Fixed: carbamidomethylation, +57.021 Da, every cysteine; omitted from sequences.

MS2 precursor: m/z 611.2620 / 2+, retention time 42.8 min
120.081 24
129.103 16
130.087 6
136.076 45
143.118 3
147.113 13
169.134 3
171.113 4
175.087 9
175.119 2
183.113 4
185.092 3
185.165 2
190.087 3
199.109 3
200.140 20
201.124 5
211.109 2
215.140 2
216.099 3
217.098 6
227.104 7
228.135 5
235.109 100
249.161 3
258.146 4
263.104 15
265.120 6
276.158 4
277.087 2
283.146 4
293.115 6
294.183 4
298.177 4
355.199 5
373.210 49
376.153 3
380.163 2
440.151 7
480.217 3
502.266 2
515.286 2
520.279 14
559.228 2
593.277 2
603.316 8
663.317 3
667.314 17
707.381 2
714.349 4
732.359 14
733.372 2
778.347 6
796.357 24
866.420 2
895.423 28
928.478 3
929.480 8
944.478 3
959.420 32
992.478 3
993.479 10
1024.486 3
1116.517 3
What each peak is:
- 147.113: y(1) +K
- 276.158: y(2) +E
- 373.210: y(3) +P
- 520.279: y(4) +F
- 667.314: y(5) +M(ox)
- 796.357: y(6) +E
- 959.420: y(7) +Y
- 480.217: y(7)++
- 263.104: b(2) +DF
- 129.103: y(1)-H2O
- 130.087: y(1)-NH3
- 258.146: y(2)-H2O
- 355.199: y(3)-H2O
- 502.266: y(4)-H2O
- 603.316: y(5)-CH4SO
- 732.359: y(6)-CH4SO
- 778.347: y(6)-H2O
- 895.423: y(7)-CH4SO
- 235.109: a(2)
- 199.109: PE-CO internal
- 227.104: PE internal
- 265.120: YE-CO internal
- 277.087: EM(ox) internal
- 293.115: YE internal
- 440.151: YEM(ox) internal
- 120.081: immonium F
- 136.076: immonium Y
Rank 1: DFYEM(ox)FPEK (99%)
Elemental formula: C57H76N10O18S | Calculated mass: 1220.5060 Da | Precursor error: +2.8 ppm | Share of listed intensity explained: 75% | Bond coverage: 7 of 8 | Observed mass: 1220.509 Da | Order taken from the database: D1-F2

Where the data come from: Sample details: organism: Pseudodiploria clivosa; material: coral nubbin (tissue with skeleton). Proteolysis: trypsin. Data acquired on Orbitrap Fusion Lumos.